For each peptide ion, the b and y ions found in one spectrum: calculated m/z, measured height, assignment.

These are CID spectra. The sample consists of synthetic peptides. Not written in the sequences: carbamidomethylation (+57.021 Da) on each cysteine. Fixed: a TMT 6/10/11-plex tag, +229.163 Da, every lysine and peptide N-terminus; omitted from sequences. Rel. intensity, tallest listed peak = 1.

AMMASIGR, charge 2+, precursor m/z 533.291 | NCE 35
175.119: 0.18 y1
232.140: 0.03 y2
301.207: 0.33 b1
345.224: 0.06 y3
432.257: 0.48 y4
503.294: 0.24 y5
563.288: 0.35 b3
634.334: 0.79 y6
721.357: 1.00 b5
765.375: 0.60 y7
834.442: 0.31 b6
891.463: 0.48 b7

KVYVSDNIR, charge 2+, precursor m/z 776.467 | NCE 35
288.203: 0.03 y2
402.246: 0.78 y3
474.818: 0.05 b4^2+
483.256: 0.01 y8^2+
517.273: 0.04 y4
518.334: 0.03 b5^2+
575.847: 0.29 b6^2+
587.428: 0.29 b1
604.305: 0.09 y5
632.869: 0.60 b7^2+
686.497: 0.16 b2
689.411: 0.35 b8^2+
703.373: 0.09 y6
849.560: 0.13 b3
866.437: 0.17 y7
948.628: 0.16 b4
965.505: 0.28 y8
1035.660: 0.05 b5
1150.687: 1.00 b6
1264.730: 0.13 b7
1377.814: 0.18 b8

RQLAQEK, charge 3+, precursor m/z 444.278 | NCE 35
188.642: 0.05 y1^2+
193.639: 0.05 b1^2+
253.163: 0.03 y2^2+
257.669: 0.38 b2^2+
314.211: 0.24 b3^2+
317.192: 0.08 y3^2+
349.729: 0.24 b4^2+
352.711: 0.03 y4^2+
376.276: 1.00 y1
386.271: 0.27 b1
409.253: 0.19 y5^2+
413.758: 0.73 b5^2+
473.282: 0.14 y6^2+
478.280: 0.51 b6^2+
505.318: 0.97 y2
514.330: 0.03 b2
627.414: 0.16 b3
633.377: 0.59 y3
698.451: 0.11 b4
704.414: 0.19 y4
817.498: 0.08 y5
826.510: 0.05 b5
945.557: 0.03 y6
955.552: 0.03 b6

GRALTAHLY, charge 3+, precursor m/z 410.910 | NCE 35
182.081: 0.04 y1
295.165: 0.07 y2
394.719: 0.01 y7^2+
400.253: 0.04 b6^2+
468.782: 1.00 b7^2+
525.325: 0.12 b8^2+

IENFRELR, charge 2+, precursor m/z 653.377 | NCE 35
288.203: 0.78 y2
343.254: 0.13 b1
417.246: 0.11 y3
417.733: 0.05 y6^2+
445.258: 0.20 b5^2+
472.297: 0.36 b2
482.254: 0.02 y7^2+
509.780: 0.13 b6^2+
566.322: 0.40 b7^2+
573.347: 0.09 y4
586.340: 0.13 b3
720.415: 0.05 y5
733.408: 0.11 b4
834.458: 0.24 y6
889.509: 0.18 b5
963.501: 0.08 y7
1018.552: 1.00 b6
1131.636: 0.28 b7

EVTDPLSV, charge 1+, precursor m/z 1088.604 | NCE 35
359.213: 0.04 b1
458.281: 0.05 b2
559.329: 0.05 b3
674.356: 1.00 b4
730.398: 0.01 y7
771.409: 0.02 b5
884.493: 0.12 b6
971.525: 0.11 b7